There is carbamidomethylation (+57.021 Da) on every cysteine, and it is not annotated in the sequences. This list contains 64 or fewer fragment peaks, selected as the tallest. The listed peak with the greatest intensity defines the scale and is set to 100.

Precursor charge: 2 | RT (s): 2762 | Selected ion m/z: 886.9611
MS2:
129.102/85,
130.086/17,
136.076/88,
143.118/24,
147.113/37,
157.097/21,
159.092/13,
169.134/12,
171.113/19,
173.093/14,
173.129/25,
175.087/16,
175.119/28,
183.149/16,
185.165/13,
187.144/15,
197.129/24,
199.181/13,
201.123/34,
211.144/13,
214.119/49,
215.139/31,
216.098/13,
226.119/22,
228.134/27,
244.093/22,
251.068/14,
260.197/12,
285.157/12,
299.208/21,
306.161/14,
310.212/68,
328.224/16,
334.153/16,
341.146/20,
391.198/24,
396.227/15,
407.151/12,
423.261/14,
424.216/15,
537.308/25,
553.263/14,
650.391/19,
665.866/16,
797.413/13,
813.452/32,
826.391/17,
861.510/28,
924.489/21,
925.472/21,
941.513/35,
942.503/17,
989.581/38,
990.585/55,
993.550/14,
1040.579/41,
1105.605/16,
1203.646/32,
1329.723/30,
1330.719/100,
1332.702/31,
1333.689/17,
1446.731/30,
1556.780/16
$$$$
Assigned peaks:
147.113  y1 +K
260.197  y2 +L
423.261  y3 +Y
537.308  y4 +N
650.391  y5 +L
813.452  y6 +Y
941.513  y7 +Q
1040.579  y8 +V
1203.646  y9 +Y
1446.731  y11 +NE
157.097  b2 +GV
214.119  b3 +G
130.086  y1-NH3
924.489  y7-NH3
424.216  b5-NH3
553.263  b6-NH3
129.102  a2
285.157  GLN internal
391.198  YVQ internal
136.076  imm(Y)
Putative peptide: GVGLNEYVQYLNYLK
Probability: 99%
Next best: none in contention
Mods: none; Theoretical neutral mass: 1771.9145 Da; Share of listed intensity explained: 38%; Cleavages seen: 12 of 14; Measured neutral mass: 1771.908 Da; Residues the ladder does not order: G1-V2, N5-E6

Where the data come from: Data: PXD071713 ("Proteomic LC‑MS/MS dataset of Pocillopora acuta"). Species: Pocillopora acuta. Sample details: material: whole larvae (pool of 10); time: stage 4 settler. The peptides result from digestion with trypsin. Spectra were acquired by HCD fragmentation; the instrument was Q Exactive HF.